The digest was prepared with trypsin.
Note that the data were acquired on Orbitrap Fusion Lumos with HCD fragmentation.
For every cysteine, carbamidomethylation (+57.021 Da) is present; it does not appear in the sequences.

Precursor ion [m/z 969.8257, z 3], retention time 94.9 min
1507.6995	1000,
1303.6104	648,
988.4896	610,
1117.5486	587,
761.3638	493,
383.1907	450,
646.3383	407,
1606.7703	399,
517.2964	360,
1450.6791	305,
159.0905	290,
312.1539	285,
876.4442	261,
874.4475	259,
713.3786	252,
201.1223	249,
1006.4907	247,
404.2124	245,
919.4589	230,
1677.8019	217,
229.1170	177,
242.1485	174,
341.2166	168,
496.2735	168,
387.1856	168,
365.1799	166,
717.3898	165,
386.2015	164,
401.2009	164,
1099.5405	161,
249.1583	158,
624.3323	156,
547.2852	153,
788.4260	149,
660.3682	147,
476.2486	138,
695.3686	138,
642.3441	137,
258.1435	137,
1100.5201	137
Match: EVTALGAAYLAGLAVGFWQ(+0.98)NLDELQEK, confident, 98%
Chemical formula: C133H203N31O42 | Monoisotopic mass: 2906.4702 Da | Share of listed intensity explained: 78% | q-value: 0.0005 | Stretches of unproven order: E1-V2, T3-A4, L5-A7, L10-L13, W18-Q19, Q25-K27
Fragment annotation:
1507.6995	1000 y12,
1303.6104	648 y10,
988.4896	610 y8,
1117.5486	587 ?,
761.3638	493 y6,
383.1907	450 b4-H2O,
646.3383	407 y5,
1606.7703	399 y13,
517.2964	360 y4,
1450.6791	305 y11,
159.0905	290 immonium W,
312.1539	285 b3-H2O,
876.4442	261 b9,
874.4475	259 y7,
713.3786	252 b8,
201.1223	249 a2,
1006.4907	247 ?,
404.2124	245 y3,
919.4589	230 ?,
1677.8019	217 y14,
229.1170	177 b2,
242.1485	174 int(LQ),
341.2166	168 int(GLAV),
496.2735	168 b5-H2O,
387.1856	168 y3-NH3,
365.1799	166 ?,
717.3898	165 ?,
386.2015	164 y3-H2O,
401.2009	164 b4,
1099.5405	161 ?,
249.1583	158 ?,
624.3323	156 b7-H2O,
547.2852	153 ?,
788.4260	149 ?,
660.3682	147 ?,
476.2486	138 ?,
695.3686	138 b8-H2O,
642.3441	137 b7,
258.1435	137 y2-H2O,
1100.5201	137 ?